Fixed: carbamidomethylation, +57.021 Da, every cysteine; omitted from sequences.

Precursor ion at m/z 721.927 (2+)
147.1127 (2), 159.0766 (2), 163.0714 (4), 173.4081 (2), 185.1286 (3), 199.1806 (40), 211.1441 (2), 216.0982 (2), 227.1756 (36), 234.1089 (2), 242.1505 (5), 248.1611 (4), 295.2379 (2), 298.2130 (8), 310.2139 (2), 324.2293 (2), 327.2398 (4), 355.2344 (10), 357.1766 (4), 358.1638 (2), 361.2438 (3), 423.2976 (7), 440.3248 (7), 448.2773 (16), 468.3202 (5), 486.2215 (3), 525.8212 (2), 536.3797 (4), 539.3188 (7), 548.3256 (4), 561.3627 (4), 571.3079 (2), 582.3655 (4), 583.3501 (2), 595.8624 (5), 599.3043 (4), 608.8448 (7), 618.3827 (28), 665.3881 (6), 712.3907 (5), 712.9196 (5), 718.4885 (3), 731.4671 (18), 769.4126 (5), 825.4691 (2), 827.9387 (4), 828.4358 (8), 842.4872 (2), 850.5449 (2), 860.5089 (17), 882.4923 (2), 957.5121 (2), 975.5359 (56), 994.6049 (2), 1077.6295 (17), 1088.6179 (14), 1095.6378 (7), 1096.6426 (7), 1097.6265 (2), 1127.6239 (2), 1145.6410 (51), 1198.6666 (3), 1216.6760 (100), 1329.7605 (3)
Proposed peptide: LLAGLDEIGISLTK (confidence 99%)
Theoretical neutral mass: 1441.8392 Da
Intensity explained: 79%
Bond coverage: 13 of 13
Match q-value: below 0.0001
Protein's organism: Ferrimicrobium acidiphilum
Labelled peaks:
  147.1127 y1
  185.1286 internal LA
  199.1806 a2
  227.1756 b2
  242.1505 internal LAG
  248.1611 y2
  298.2130 b3
  327.2398 a4
  355.2344 b4
  357.1766 internal AGLD
  358.1638 internal LDE
  361.2438 y3
  440.3248 a5
  448.2773 y4
  468.3202 b5
  561.3627 y5
  583.3501 b6
  608.8448 y12++
  618.3827 y6
  665.3881 y13++
  712.3907 b7
  712.9196 p-H2O++
  731.4671 y7
  825.4691 b8
  860.5089 y8
  882.4923 b9
  975.5359 y9
  1088.6179 y10
  1127.6239 y11-H2O
  1145.6410 y11
  1198.6666 y12-H2O
  1216.6760 y12
  1329.7605 y13

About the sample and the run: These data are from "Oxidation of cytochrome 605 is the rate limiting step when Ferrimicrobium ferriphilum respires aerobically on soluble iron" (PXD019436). Source organism: Ferrimicrobium acidiphilum DSM 19497. Conditions of this sample: strain: DSM 19497; material: cells. Proteins were digested with trypsin. Data were collected with HCD fragmentation on Orbitrap Fusion.